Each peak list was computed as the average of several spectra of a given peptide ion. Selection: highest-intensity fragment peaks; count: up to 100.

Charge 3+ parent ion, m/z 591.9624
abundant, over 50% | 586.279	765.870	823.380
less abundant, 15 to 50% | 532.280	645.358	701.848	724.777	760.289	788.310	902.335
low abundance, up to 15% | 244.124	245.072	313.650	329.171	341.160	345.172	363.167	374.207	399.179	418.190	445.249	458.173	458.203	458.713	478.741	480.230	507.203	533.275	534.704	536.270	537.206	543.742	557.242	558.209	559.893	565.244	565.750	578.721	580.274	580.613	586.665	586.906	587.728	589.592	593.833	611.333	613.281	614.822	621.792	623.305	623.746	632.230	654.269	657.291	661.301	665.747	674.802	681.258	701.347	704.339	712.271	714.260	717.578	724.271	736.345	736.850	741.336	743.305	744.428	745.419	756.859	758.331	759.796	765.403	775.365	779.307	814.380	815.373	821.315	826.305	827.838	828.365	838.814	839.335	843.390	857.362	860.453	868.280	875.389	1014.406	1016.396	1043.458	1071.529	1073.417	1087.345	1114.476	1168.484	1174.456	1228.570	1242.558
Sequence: KDESSRPDDVISAAQR
Probability: 0.99
Formula: C71H120N24O29
Theoretical neutral mass: 1772.8653 Da
Cleavages seen: 11 of 15
Residues the ladder does not order: S4-R6, P7-D8, Q15-R16
Explained peaks: 244.124: b(2), 245.072: DE internal, 345.172: a(3), 374.207: y(3), 445.249: y(4), 458.203: b(8)(2+), 478.741: y(9)-H2O(2+), 507.203: b(9)-NH3(2+), 532.280: y(5), 533.275: y(5) isotope, 536.270: y(10)(2+), 565.244: b(10)(2+), 565.750: b(10)(2+) isotope, 586.279: prec-NH3(3+), 613.281: b(11)-NH3(2+), 621.792: b(11)(2+), 645.358: y(6), 701.347: y(13)(2+), 736.345: b(14)(2+), 736.850: b(14)(2+) isotope, 744.428: y(7), 745.419: y(7) isotope, 756.859: y(14)-H2O(2+), 765.870: y(14)(2+), 814.380: y(15)-H2O(2+), 823.380: y(15)(2+), 1071.529: y(10), 1242.558: b(11)

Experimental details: The sample was taken from Zea mays. The fragmentation method was CID.